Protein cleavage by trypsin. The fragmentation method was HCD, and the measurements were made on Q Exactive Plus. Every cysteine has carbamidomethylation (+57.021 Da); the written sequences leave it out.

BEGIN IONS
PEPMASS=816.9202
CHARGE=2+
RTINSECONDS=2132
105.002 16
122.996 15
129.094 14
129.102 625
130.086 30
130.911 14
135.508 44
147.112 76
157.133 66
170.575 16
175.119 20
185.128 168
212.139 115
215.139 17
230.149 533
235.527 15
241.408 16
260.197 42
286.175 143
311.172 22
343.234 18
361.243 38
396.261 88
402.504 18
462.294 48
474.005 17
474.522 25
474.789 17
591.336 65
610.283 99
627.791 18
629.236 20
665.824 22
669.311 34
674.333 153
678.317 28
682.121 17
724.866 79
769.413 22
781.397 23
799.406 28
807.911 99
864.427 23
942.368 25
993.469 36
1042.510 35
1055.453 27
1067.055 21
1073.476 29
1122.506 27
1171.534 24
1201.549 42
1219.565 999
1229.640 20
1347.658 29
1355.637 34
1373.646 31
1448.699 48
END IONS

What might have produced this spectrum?
ALTKPEESADETTIK
Estimated confidence: almost certain

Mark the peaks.
y_11 (1219.565), y_1-18 (129.102), internal TK (230.149), b_2 (185.128), y_12(2+) (674.333), b_3 (286.175), internal TK-18 (212.139), p-18(2+) (807.911), y_11(2+) (610.283), b_4-18 (396.261), y_13(2+) (724.866), y_1 (147.112), a_2 (157.133), y_5 (591.336), y_4 (462.294), y_13 (1448.699), y_2 (260.197), y_11-18 (1201.549), y_3 (361.243), y_9 (993.469), b_10 (1042.510), b_13-18 (1355.637), b_13 (1373.646), y_1-17 (130.086), y_12 (1347.658), b_13-18(2+) (678.317), y_10 (1122.506), b_11 (1171.534), y_14(2+) (781.397), y_8 (864.427), b_7 (769.413), y_12-17(2+) (665.824), internal PEESAD (629.236), b_12-18(2+) (627.791), y_3-18 (343.234), internal LT (215.139)

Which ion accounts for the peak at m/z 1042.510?
You are looking at b_10 at m/z 1042.510, which corresponds to the first 10 residues (ALTKPEESAD), charge 1+.

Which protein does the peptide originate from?
1-phosphatidylinositol-3-phosphate 5-kinase (AXG93_4324s1170, A0A176VZV8), residues 1474 to 1488.

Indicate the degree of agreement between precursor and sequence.
Calculated m/z: 816.9200; error: +0.3 ppm.